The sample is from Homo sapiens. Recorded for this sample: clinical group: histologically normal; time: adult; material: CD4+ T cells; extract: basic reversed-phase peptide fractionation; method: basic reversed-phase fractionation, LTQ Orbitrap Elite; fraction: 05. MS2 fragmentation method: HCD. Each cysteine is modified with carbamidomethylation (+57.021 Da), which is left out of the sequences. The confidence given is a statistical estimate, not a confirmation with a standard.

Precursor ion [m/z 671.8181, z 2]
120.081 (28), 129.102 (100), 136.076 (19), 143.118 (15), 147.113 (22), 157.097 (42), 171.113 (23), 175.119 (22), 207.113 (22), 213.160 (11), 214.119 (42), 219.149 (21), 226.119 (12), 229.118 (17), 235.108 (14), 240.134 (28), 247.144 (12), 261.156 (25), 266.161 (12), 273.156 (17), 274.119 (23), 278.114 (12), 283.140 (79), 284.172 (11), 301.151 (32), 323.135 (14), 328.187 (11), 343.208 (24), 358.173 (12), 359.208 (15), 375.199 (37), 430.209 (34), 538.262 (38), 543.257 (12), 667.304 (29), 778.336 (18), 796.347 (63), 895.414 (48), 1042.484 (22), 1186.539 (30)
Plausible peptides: {"(carb)-LGSFVEEYNNK": 0.99}
Modifications: carbamylation on the N-terminus; Chemical formula: C59H87N15O21; Backbone bonds with an ion: 10 of 10; Protein's organism: Homo sapiens; Neutral mass: 1341.622 Da
Labelled peaks:
  120.081 imm. F
  129.102 a1
  136.076 imm. Y
  147.113 y1
  157.097 b1
  207.113 int(SF-CO)
  214.119 b2
  219.149 int(FV-CO)
  229.118 int(VE)
  235.108 int(SF)
  247.144 int(FV)
  261.156 y2
  273.156 a3
  278.114 int(YN)
  283.140 b3-H2O
  301.151 b3
  358.173 y3-NH3
  375.199 y3
  430.209 b4-H2O
  538.262 y4
  667.304 y5
  778.336 y6-H2O
  796.347 y6
  895.414 y7
  1042.484 y8
  1186.539 y10